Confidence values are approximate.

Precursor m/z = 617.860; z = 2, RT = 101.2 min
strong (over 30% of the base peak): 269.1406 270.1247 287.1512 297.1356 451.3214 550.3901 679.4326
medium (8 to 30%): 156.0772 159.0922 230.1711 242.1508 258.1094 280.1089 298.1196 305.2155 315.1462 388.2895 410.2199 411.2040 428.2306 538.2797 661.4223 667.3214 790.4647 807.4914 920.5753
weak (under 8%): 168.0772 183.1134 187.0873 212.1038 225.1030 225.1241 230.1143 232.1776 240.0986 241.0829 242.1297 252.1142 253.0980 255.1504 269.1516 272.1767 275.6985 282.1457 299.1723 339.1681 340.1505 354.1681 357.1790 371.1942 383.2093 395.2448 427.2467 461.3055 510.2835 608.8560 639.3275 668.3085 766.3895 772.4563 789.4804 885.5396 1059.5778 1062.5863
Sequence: QWLQEVK[TMTpro]
Reliability: very strong, 99%
Next best: nothing close
Elemental formula: C51[13C]7H92N12[15N]2O15 | Calculated mass: 1233.7042 Da | Bonds covered: 5 of 6 | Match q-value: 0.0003 | From protein: Aspartate aminotransferase, mitochondrial (Got2, P05202) | Residues: 339-345 | Taxon: Mus musculus | Residues the ladder does not order: Q1-W2
Explained peaks: Imm-W (159.0922) | int QE-28 (230.1143) | int QE-18 (240.0986) | int LQ (242.1508) | int QE (258.1094) | a2 (287.1512) | b2-18 (297.1356) | b2-17 (298.1196) | tag ion (305.2155) | b2 (315.1462) | int QEV-18 (339.1681) | int QEV (357.1790) | int LQE (371.1942) | y4-18^2+ (395.2448) | b3-18 (410.2199) | b3-17 (411.2040) | b3 (428.2306) | y1 (451.3214) | b4-18 (538.2797) | y2 (550.3901) | precursor-18^2+ (608.8560) | y3-18 (661.4223) | b5-18 (667.3214) | b5-17 (668.3085) | y3 (679.4326) | b6-18 (766.3895) | y4-18 (789.4804) | y4-17 (790.4647) | y4 (807.4914) | y5 (920.5753)

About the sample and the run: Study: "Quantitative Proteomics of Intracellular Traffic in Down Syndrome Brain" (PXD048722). Species sampled: Mus musculus. Experimental condition: strain: Ts65Dn x B6C3F1 offspring; material: cerebral cortex synaptic fraction; extract: Triton-insoluble synaptic fraction. Digestion of the proteins employed trypsin. Acquisition instrument: Orbitrap Fusion.